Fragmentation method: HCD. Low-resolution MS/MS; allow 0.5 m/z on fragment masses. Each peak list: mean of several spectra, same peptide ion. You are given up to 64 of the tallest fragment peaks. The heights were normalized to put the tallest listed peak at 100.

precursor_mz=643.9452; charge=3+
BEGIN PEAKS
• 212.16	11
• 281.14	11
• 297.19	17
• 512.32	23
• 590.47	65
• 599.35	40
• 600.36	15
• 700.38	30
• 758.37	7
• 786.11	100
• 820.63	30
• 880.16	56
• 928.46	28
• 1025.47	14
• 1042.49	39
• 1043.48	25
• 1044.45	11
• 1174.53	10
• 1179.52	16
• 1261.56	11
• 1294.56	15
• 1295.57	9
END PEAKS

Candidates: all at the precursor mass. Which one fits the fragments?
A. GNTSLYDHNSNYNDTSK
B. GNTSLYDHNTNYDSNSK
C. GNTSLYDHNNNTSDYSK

Select C (GNTSLYDHNNNTSDYSK).

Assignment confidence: 0.99
Peak assignments:
- y4, 512.32
- y10^2+, 590.47
- y5, 599.35
- y5 M+1, 600.36
- y6, 700.38
- b14-H2O^2+, 758.37
- y13^2+, 786.11
- y14-H2O^2+, 820.63
- y15^2+, 880.16
- y8, 928.46
- y9-NH3, 1025.47
- y9, 1042.49
- y9 M+1, 1043.48
- y10, 1179.52
- y11, 1294.56
- y11 M+1, 1295.57